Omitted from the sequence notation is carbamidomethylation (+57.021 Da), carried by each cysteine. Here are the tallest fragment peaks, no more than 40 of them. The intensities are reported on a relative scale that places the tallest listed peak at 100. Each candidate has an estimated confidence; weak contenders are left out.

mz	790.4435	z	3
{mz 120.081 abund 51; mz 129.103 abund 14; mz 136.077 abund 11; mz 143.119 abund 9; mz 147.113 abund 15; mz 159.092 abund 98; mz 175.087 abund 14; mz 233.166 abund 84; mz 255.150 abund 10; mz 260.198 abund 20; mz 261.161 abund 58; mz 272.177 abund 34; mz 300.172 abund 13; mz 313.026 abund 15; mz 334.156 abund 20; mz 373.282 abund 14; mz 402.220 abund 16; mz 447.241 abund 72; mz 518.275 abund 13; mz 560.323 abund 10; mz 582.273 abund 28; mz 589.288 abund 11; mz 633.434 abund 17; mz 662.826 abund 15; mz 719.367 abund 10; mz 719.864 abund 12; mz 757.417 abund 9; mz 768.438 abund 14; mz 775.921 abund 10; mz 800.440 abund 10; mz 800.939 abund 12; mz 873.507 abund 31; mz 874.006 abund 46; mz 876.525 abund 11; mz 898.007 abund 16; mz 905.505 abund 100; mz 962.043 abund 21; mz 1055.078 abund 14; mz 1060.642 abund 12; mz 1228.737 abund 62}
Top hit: IFWIPLSHM[+15.9949]PAALQDFLLLK
Assignment confidence: high
Also possible: none in contention
Mods: oxidation on M9
Molecular formula: C116H177N25O26S
Monoisotopic mass: 2368.3017 Da
Mass error: +2.9 ppm
Intensity explained: 84%
Cleavages seen: 11 of 19
Protein: Dehydrogenase/reductase SDR family member 9 (DHRS9, Q9BPW9)
Observed mass: 2368.309 Da
Annotated peaks:
- immonium F, 120.081
- y1-18, 129.103
- y1, 147.113
- immonium W, 159.092
- a2, 233.166
- y2, 260.198
- b2, 261.161
- internal WI-28, 272.177
- internal WI, 300.172
- internal FW, 334.156
- y3, 373.282
- b3, 447.241
- b4, 560.323
- internal PLSHM[+15.9949], 582.273
- y5, 633.434
- y14-64(2+), 768.438
- y14(2+), 800.440
- y14(2+) M+1, 800.939
- y16-64(2+), 873.507
- y16-64(2+) M+1, 874.006
- y7, 876.525
- y16(2+), 905.505
- y17(2+), 962.043
- y18(2+), 1055.078
- y9, 1060.642
- y11, 1228.737

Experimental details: The sample is from Homo sapiens. The digest was prepared with trypsin. Precursors were fragmented using HCD.